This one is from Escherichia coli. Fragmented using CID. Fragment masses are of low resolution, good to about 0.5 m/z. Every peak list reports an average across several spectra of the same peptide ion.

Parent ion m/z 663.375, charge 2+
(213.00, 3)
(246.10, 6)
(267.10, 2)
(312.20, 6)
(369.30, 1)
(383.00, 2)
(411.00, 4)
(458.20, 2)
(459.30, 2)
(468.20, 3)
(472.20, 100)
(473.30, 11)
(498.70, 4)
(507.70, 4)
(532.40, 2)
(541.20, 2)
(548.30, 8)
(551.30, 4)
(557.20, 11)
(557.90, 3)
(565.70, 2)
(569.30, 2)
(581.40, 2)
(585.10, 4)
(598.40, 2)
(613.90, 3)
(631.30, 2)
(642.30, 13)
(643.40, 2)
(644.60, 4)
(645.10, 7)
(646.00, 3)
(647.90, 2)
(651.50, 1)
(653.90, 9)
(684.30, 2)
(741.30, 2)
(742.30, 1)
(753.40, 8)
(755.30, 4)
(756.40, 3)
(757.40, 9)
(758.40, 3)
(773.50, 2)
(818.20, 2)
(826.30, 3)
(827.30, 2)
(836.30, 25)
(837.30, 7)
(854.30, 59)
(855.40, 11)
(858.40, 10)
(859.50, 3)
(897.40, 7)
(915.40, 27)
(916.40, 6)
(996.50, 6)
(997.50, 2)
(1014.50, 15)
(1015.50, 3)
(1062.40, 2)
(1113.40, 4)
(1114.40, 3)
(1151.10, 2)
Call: VLVVGTDGIPEAR
Match confidence: 0.99
Other contenders: none found
Mods: none
Calculated monoisotopic mass: 1324.7351 Da
Share of listed intensity explained: 78%
From protein: D-allose-binding periplasmic protein (alsB, P39265)
Protein positions: 244-256
Residues the ladder does not order: G8-I9, P10-E11, A12-R13
Annotation: 246.10 [y(2)] | 472.20 [y(4)] | 642.30 [y(6)] | 757.40 [y(7)] | 858.40 [y(8)] | 915.40 [y(9)] | 1014.50 [y(10)] | 507.70 [y(10) 2+] | 557.20 [y(11) 2+] | 613.90 [y(12) 2+] | 213.00 [b(2)] | 312.20 [b(3)] | 468.20 [b(5)] | 569.30 [b(6)] | 684.30 [b(7)] | 854.30 [b(9)] | 897.40 [y(9)-H2O] | 996.50 [y(10)-H2O] | 548.30 [y(11)-H2O 2+] | 551.30 [b(6)-H2O] | 836.30 [b(9)-H2O] | 473.30 [y(4) 13C] | 643.40 [y(6) 13C] | 758.40 [y(7) 13C] | 837.30 [b(9)-H2O 13C] | 855.40 [b(9) 13C] | 859.50 [y(8) 13C] | 916.40 [y(9) 13C] | 1015.50 [y(10) 13C]